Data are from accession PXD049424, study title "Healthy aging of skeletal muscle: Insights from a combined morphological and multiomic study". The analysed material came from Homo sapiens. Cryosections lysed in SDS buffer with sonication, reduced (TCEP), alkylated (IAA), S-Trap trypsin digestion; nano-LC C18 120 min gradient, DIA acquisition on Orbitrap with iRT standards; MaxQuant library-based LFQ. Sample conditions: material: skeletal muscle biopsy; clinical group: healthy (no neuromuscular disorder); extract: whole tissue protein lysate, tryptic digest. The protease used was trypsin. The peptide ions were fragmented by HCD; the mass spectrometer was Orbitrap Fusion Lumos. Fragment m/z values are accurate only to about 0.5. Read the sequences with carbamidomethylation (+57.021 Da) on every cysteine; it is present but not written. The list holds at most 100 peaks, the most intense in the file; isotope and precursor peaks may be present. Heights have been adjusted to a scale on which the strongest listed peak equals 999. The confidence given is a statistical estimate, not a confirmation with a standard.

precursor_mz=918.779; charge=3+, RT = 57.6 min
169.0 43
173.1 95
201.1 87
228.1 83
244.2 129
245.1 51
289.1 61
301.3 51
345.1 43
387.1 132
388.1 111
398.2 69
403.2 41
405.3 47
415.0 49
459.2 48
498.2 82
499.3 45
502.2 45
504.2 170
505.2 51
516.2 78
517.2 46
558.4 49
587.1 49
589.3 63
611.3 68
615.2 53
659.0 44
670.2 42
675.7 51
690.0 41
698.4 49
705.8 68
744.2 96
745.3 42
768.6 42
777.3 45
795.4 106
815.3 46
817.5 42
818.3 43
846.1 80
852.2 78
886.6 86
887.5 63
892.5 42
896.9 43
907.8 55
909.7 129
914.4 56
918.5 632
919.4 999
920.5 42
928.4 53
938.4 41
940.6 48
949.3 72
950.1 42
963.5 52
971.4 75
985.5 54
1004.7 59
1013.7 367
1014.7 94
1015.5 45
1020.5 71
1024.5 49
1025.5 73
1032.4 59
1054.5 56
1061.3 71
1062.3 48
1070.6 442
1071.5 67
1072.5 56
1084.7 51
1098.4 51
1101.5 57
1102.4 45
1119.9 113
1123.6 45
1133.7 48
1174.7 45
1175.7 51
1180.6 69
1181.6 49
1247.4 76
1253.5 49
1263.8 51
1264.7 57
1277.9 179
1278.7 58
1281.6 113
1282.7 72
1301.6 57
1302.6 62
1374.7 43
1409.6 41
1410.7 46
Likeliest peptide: VTPN(-nh3)GYTLDQCIQTGVDNPGHPFIK
Conf.: fair
Measured neutral mass: 2753.315 Da
Assignments: a(2) at 173.1, b(2) at 201.1, y(7)++ at 398.2, y(4) at 504.2, y(4) isotope at 505.2, b(6) at 615.2, y(6) at 698.4, y(13)++ at 705.8, y(7) at 795.4, y(17)++ at 963.5, y(9) at 1024.5, b(10)-H2O at 1054.5, y(19)++ at 1070.6, y(10) at 1123.6, b(22)++ at 1174.7, y(11) at 1180.6, y(11) isotope at 1181.6, y(23)++ at 1277.9, y(12) at 1281.6, y(12) isotope at 1282.7, y(13) at 1409.6